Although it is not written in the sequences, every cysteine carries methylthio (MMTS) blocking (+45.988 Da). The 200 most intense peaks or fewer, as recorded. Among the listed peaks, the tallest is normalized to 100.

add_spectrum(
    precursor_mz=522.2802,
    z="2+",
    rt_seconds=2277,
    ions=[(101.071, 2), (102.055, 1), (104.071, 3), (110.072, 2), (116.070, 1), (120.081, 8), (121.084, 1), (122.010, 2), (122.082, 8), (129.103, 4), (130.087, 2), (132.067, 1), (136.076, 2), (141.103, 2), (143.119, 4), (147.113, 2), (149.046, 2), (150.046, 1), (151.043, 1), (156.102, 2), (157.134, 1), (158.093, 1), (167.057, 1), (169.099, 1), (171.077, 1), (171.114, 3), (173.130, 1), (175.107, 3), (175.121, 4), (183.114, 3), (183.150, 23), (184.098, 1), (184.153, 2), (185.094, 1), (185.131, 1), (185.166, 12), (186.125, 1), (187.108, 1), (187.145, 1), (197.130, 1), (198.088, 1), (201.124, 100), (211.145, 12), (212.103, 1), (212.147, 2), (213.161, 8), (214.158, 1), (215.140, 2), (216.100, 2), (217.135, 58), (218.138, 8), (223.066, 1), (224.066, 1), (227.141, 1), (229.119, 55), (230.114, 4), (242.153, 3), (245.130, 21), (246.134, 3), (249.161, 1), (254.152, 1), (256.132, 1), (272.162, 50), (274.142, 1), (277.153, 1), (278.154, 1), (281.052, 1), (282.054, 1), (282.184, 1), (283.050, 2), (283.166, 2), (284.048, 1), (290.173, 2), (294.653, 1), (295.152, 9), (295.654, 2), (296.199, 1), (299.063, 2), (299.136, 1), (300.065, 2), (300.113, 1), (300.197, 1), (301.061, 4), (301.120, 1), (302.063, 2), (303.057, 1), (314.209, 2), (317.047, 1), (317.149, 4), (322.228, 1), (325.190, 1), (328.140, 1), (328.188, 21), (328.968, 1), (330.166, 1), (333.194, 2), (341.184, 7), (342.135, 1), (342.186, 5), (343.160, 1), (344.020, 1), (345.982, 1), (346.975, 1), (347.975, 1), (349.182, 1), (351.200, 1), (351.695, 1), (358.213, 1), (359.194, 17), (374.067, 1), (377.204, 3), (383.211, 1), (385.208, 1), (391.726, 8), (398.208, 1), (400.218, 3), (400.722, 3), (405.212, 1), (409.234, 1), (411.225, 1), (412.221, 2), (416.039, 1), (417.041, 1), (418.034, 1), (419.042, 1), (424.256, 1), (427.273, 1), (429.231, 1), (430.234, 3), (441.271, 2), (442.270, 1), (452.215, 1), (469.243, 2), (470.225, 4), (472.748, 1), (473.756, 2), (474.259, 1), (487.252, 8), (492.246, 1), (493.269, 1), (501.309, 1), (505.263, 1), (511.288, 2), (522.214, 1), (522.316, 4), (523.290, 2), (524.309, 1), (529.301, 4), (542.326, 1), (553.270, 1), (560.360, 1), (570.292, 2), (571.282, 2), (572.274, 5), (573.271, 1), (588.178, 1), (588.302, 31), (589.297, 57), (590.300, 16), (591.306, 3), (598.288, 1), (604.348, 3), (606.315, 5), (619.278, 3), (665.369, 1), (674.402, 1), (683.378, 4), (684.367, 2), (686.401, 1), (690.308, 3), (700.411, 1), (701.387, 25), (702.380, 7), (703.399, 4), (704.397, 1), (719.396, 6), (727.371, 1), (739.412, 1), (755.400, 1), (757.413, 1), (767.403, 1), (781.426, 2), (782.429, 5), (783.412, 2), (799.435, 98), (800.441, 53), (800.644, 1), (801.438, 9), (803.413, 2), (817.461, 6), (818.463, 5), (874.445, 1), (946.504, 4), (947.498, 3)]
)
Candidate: PFPLPSTER
Confidence: near certain
Molecular formula: C48H74N12O14
Calculated monoisotopic mass: 1042.5447 Da
Error: +1.1 ppm
Organism: Saccharomyces cerevisiae
Measured neutral mass: 1042.546 Da
Assigned peaks:
175.121  y(1)
405.212  y(3)
492.246  y(4)
589.297  y(5)
295.152  y(5)^2
702.380  y(6)
351.695  y(6)^2
799.435  y(7)
400.218  y(7)^2
946.504  y(8)
473.756  y(8)^2
245.130  b(2)
158.093  y(1)-NH3
571.282  y(5)-H2O
572.274  y(5)-NH3
684.367  y(6)-H2O
781.426  y(7)-H2O
217.135  a(2)
358.213  FPL internal
102.055  immonium E
120.081  immonium F
121.084  immonium F+i
218.138  a(2)+i
246.134  b(2)+i
295.654  y(5)^2+i
400.722  y(7)^2+i
474.259  y(8)^2+i
590.300  y(5)+i
591.306  y(5)+2i
800.441  y(7)+i
801.438  y(7)+2i

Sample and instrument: The sample derives from Saccharomyces cerevisiae. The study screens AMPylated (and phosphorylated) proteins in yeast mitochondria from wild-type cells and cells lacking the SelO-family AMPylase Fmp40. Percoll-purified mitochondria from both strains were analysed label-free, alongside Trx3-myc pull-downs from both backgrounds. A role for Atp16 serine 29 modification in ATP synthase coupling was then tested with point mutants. Recorded for this sample: material: mitochondria; method: Orbitrap Exploris 480, DDA positive mode. Proteolysis: trypsin.